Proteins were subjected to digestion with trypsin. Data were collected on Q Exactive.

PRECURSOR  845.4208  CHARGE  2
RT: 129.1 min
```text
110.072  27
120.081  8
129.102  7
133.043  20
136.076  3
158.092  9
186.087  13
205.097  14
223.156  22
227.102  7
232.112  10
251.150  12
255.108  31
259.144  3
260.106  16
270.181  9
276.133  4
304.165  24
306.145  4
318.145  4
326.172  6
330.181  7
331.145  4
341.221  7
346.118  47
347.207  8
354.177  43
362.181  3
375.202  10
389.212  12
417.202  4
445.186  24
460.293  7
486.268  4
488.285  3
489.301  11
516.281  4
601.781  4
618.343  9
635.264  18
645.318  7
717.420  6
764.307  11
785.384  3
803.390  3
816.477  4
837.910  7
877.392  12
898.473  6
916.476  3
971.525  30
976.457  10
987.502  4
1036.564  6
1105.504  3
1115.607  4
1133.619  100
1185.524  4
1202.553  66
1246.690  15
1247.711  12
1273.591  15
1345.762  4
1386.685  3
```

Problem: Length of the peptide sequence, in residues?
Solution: Its length is 16 residues.

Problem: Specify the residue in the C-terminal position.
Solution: Lysine (K)

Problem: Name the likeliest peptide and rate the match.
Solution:
#1 FGVLAPEVLEGSNDDK | 99%

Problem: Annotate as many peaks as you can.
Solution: 120.081 -> immonium F | 129.102 -> y1-H2O | 205.097 -> b2 | 270.181 -> internal GVL | 304.165 -> b3 | 326.172 -> internal PEV | 341.221 -> internal GVLA | 460.293 -> a5 | 488.285 -> b5 | 601.781 -> y11(2+) | 635.264 -> y6 | 764.307 -> y7 | 877.392 -> y8 | 976.457 -> y9 | 1105.504 -> y10 | 1185.524 -> y11-NH3 | 1202.553 -> y11 | 1273.591 -> y12 | 1386.685 -> y13

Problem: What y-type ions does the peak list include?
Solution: y6, y7, y8, y9, y10, y11, y12 and y13.

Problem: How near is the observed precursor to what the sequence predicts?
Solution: The expected m/z is 845.4201, making the error +0.8 ppm.

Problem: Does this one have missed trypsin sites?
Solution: None present.

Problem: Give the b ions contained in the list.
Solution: b2, b3 and b5.